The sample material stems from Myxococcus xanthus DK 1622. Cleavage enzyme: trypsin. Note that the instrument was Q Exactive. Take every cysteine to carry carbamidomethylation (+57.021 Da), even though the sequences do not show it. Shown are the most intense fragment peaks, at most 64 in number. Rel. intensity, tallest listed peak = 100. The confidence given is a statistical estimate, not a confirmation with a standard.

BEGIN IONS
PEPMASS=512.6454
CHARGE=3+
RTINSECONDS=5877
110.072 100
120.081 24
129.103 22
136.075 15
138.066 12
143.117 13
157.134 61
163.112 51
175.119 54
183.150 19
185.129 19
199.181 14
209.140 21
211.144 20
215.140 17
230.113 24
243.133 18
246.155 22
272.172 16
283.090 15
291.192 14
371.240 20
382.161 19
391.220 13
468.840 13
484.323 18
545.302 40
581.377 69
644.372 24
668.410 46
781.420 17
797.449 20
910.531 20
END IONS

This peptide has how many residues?
14 residues long.

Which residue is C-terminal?
Arginine (R)

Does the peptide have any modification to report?
No reportable modification.

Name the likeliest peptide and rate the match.
ALLTQVLESPLVPR [near certain, 99%]

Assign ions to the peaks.
mz,ion
157.134,a2+
175.119,y1+
183.150,internal PL-CO
185.129,b2+
211.144,internal PL
215.140,internal LT
230.113,internal TQ
243.133,internal LE
272.172,y2+
291.192,y5++
371.240,y3+
484.323,y4+
581.377,y5+
668.410,y6+
797.449,y7+
910.531,y8+

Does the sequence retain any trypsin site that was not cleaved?
None were missed.

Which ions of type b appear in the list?
b2.

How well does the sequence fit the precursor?
The calculated m/z comes out at 512.6434, for an error of +4.0 ppm.